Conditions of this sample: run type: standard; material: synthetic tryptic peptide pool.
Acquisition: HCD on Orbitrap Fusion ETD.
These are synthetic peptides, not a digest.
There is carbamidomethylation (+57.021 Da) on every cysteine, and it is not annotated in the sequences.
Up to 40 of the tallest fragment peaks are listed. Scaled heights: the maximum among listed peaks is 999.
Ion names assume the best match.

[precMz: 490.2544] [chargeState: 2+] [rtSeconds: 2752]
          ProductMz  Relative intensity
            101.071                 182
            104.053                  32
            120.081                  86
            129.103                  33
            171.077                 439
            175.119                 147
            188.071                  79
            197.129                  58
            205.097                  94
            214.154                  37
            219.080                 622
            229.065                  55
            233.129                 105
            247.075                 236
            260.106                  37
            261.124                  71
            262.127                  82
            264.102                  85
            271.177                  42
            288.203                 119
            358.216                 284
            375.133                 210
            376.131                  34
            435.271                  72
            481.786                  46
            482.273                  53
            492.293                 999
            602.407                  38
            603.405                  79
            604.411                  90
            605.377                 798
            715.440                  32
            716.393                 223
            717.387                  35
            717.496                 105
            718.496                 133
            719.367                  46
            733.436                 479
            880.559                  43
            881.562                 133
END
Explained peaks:
| m/z | ion |
|---|---|
| 101.071 | immonium Q |
| 104.053 | immonium M |
| 120.081 | immonium F |
| 175.119 | y1 |
| 205.097 | internal GF |
| 219.080 | a2 |
| 229.065 | b2-18 |
| 247.075 | b2 |
| 260.106 | internal MQ |
| 271.177 | y2-17 |
| 288.203 | y2 |
| 375.133 | b3 |
| 435.271 | y3 |
| 492.293 | y4 |
| 605.377 | y5 |
| 733.436 | y6 |
Proposed sequence: DMQLGFLR
Match probability: 0.99
Calculated mass: 978.4957 Da
Error: -1.5 ppm
Share of listed intensity explained: 64%
Measured neutral mass: 978.494 Da
Residues the ladder does not order: D1-M2